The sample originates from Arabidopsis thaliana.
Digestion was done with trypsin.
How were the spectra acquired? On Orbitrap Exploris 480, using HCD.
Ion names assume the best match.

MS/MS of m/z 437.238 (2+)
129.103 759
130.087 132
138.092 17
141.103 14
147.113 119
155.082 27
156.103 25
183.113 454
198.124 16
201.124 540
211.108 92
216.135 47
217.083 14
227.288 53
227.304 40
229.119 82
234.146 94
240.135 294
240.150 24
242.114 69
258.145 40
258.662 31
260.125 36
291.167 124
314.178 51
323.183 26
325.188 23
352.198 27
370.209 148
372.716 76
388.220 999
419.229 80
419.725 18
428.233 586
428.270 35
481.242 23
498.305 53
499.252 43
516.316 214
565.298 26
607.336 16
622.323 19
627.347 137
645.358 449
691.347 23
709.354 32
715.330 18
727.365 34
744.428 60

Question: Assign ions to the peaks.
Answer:
| m/z | ion |
|---|---|
| 147.113 | y1 +K |
| 234.146 | y2 +S |
| 291.167 | y3 +G |
| 388.220 | y4 +P |
| 516.316 | y5 +K |
| 258.662 | y5(2+) |
| 645.358 | y6 +E |
| 323.183 | y6(2+) |
| 744.428 | y7 +V |
| 372.716 | y7(2+) |
| 229.119 | b2 +EV |
| 727.365 | b7 |
| 129.103 | y1-H2O |
| 130.087 | y1-NH3 |
| 216.135 | y2-H2O |
| 370.209 | y4-H2O |
| 498.305 | y5-H2O |
| 627.347 | y6-H2O |
| 314.178 | y6-H2O(2+) |
| 211.108 | b2-H2O |
| 565.298 | b5-H2O |
| 622.323 | b6-H2O |
| 709.354 | b7-H2O |
| 201.124 | a2 |
| 428.233 | precursor-H2O(2+) |
| 155.082 | internal-PG |
| 240.135 | internal-EK-H2O |
| 242.114 | internal-PGS |
| 258.145 | internal-EK |

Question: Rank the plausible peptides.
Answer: EVEKPGSK
Posterior probability: 0.99

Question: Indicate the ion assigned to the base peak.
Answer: The peak at m/z 388.220 is the ion y4, which here means the last 4 residues (PGSK), charge 1+.

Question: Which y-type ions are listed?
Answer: y1, y2, y3, y4, y5, y6 and y7.

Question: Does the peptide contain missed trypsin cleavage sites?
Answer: No, none.